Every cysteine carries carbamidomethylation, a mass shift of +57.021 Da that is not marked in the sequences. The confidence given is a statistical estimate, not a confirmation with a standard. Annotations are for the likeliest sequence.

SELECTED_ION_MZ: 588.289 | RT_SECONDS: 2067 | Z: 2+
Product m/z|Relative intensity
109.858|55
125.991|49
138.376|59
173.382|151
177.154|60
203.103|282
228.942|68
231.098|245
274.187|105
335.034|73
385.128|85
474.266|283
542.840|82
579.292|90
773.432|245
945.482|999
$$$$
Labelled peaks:
a2 203.103
b2 231.098
y2 274.187
y4 474.266
y6 773.432
y8 945.482
Proposed sequence: TEGDWLAEVR [90%]
Formula: C51H78N14O18
Calculated monoisotopic mass: 1174.5619 Da
Species: Ferrimicrobium acidiphilum
Neutral mass: 1174.563 Da
Residues the ladder does not order: T1-E2, G3-D4, W5-L6, A7-E8, V9-R10

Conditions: The sample comes from Ferrimicrobium acidiphilum DSM 19497. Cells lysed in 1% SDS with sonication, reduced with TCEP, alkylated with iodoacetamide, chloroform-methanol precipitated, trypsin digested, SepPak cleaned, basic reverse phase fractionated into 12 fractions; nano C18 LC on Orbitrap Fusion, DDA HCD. Experimental condition: strain: DSM 19497; material: cells. Enzyme used for proteolysis: trypsin. The instrument in this experiment was Orbitrap Fusion; ions were fragmented by HCD.